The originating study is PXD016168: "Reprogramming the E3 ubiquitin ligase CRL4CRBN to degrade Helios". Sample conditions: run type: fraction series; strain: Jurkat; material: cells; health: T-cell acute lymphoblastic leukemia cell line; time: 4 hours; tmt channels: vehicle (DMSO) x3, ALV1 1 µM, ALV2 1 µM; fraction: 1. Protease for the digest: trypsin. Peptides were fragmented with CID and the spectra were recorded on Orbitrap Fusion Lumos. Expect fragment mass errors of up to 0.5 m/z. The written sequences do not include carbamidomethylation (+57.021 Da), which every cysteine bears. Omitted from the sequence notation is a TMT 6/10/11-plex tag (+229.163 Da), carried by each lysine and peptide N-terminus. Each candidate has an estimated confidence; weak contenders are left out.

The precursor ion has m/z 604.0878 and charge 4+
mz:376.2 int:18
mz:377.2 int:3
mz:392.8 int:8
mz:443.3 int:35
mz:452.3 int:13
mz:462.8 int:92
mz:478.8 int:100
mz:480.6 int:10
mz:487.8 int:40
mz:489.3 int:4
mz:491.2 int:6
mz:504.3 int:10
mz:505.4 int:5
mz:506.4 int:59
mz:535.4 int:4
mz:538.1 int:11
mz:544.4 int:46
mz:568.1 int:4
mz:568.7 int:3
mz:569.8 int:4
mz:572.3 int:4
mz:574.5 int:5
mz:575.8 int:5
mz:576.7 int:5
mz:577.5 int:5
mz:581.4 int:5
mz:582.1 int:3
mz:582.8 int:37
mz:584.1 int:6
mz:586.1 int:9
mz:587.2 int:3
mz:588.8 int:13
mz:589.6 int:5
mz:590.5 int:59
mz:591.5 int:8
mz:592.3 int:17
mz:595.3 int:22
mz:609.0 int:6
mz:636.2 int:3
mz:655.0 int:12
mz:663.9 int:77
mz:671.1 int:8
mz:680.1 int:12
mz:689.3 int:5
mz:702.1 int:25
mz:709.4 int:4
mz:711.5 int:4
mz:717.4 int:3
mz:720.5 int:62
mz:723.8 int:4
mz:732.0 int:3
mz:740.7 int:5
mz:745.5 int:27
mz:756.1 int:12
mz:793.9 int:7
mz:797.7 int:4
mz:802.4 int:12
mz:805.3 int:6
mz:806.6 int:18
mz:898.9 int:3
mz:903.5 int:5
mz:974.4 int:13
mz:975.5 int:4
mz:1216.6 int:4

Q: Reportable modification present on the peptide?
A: No modifications to list.

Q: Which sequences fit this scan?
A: NFPTITALEWSPSHNLK
Conf.: near certain
Alternatives: n/a

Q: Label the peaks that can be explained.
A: 376.2 (y1); 489.3 (y2); 462.8 (y6++); 506.4 (y7++); 663.9 (y9++); 443.3 (y9+++); 720.5 (y10++); 480.6 (y10+++); 756.1 (y11++); 504.3 (y11+++); 806.6 (y12++); 538.1 (y12+++); 491.2 (b2); 689.3 (b4); 802.4 (b5); 903.5 (b6); 452.3 (b6++); 974.4 (b7); 487.8 (b7++); 544.4 (b8++); 1216.6 (b9); 609.0 (b9++); 702.1 (b10++); 745.5 (b11++); 793.9 (b12++); 590.5 (y8-H2O++); 655.0 (y9-H2O++); 377.2 (y1 isotope); 975.5 (b7 isotope)

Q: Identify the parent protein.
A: WD repeat-containing protein 11 (WDR11, Q9BZH6), residues 609 to 625.

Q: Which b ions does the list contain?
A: b2, b4, b5, b6, b7, b8, b9, b10, b11 and b12.

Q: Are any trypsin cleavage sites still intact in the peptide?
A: None.